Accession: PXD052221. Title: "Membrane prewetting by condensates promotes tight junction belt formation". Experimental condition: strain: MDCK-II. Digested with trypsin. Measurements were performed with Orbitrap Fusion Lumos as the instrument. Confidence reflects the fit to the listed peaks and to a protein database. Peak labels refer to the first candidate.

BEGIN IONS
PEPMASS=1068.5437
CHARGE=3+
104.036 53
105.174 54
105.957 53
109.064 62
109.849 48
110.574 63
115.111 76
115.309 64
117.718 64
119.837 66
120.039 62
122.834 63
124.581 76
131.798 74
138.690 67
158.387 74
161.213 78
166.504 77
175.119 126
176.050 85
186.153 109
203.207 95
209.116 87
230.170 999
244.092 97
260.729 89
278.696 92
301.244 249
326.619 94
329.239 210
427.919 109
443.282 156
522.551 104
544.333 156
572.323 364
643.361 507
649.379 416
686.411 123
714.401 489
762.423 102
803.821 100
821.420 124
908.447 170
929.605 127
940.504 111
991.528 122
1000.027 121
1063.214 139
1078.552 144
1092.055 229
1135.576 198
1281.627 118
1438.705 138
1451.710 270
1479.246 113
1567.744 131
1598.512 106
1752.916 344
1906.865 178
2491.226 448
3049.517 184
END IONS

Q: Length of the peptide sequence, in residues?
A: Residue count: 28.

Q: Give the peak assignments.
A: 175.119 [y1+] | 821.420 [y8+] | 908.447 [y9+] | 1078.552 [y11+] | 1135.576 [y12+] | 1451.710 [y16+] | 1906.865 [y20+] | 329.239 [b1+] | 443.282 [b2+] | 572.323 [b3+] | 643.361 [b4+] | 714.401 [b5+] | 940.504 [b7+] | 649.379 [b8++] | 1752.916 [b12+] | 1092.055 [b18++] | 301.244 [a1+] | 544.333 [a3+] | 244.092 [internal NE] | 230.170 [whole tag]

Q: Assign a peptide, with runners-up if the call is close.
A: (+229.16)-VNEAAPEK(+229.16)PQDDSGTAGGISSTSASVNR
Confidence in the match: confident, 99%

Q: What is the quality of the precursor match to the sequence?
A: Theory gives m/z 1068.5442; the error is then -0.5 ppm.